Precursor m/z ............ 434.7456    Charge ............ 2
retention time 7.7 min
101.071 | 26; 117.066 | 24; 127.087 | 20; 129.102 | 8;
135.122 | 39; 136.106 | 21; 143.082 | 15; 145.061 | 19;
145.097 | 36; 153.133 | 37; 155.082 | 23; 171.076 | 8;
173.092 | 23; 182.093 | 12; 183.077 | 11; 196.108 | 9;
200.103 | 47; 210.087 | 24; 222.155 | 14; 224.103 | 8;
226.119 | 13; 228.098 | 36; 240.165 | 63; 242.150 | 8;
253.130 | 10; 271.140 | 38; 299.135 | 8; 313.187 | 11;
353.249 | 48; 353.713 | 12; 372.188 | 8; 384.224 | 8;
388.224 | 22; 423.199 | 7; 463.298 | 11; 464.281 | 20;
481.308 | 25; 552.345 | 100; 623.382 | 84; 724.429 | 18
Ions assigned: 153.133 [y1]; 240.165 [y2]; 353.249 [y3]; 481.308 [y4]; 552.345 [y5]; 623.382 [y6]; 724.429 [y7]; 145.061 [b2]; 135.122 [y1-H2O]; 136.106 [y1-NH3]; 222.155 [y2-H2O]; 463.298 [y4-H2O]; 464.281 [y4-NH3]; 353.713 [y7-H2O++]; 228.098 [b3-H2O]; 299.135 [b4-H2O]; 117.066 [a2]; 143.082 [internal AA]; 145.097 [internal TA-CO]; 155.082 [internal TA-H2O]; 173.092 [internal TA]; 200.103 [internal AQ]; 242.150 [internal QL]; 271.140 [internal AAQ]; 313.187 [internal AQL]; 372.188 [internal TAAQ]; 384.224 [internal AAQL]; 101.071 [imm(Q)]
Hits:
* GSTAAQLSK[+6.0201] (firm, 99%)
Backbone bonds with an ion: 7 of 8; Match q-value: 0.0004; Measured neutral mass: 867.477 Da; Residues whose order the peaks leave open: G1-S2

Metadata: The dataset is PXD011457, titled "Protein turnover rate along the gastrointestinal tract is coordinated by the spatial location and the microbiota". Species: Mus musculus. The study measures protein turnover and expression of intestinal epithelial cell proteins in mice by in vivo stable isotope labelling over time. Five intestinal segments are compared, and germ-free mice are compared with conventionally raised mice. The sample: treatment: germ-free. Peptides were generated by digestion with trypsin. The method of fragmentation was HCD.